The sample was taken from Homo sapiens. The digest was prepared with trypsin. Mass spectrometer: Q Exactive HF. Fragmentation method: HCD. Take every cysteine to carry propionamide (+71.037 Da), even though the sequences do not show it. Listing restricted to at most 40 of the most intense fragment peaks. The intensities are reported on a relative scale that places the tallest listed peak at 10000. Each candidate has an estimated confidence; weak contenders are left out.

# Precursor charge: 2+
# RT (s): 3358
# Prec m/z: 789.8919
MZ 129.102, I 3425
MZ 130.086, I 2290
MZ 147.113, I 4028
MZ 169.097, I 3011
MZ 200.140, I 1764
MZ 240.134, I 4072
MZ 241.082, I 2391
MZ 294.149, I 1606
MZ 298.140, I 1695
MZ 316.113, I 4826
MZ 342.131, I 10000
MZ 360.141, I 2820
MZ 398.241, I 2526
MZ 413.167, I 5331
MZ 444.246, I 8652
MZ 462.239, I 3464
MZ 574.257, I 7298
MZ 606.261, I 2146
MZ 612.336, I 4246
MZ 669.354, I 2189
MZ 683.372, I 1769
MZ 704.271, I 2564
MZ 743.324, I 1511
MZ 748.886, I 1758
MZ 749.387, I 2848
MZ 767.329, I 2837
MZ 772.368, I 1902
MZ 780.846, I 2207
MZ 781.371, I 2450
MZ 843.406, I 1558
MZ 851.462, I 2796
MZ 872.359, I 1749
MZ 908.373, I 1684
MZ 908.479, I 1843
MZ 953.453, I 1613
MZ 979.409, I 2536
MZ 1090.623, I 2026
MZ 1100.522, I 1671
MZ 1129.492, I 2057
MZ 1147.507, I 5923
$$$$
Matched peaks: y1+ (147.11), y2+ (294.15), y4+ (462.24), y6+ (772.37), y7+ (843.41), y1-H2O+ (129.10), y1-NH3+ (130.09), y4-CH4SO+ (398.24), b3-NH3+ (298.14), b6-NH3+ (606.26), b9-NH3+ (953.45), b10-NH3+ (1100.52), a2+ (200.14), parent-NH3++ (781.37)
Best candidate: QVSNGHIAYFPAM[Oxidation]K
Assignment confidence: highly likely, 90%
Mods: oxidation on M13
Molecular formula: C71H107N19O20S
Error: +2.0 ppm
Explained intensity: 26%
Bonds covered: 5 of 13
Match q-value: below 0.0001
Protein match: Nck-associated protein 1 (NCKAP1, Q9Y2A7)
Position in protein: 799-812
Species: Homo sapiens
Order taken from the database: Q1-I7, Y9-F10, P11-A12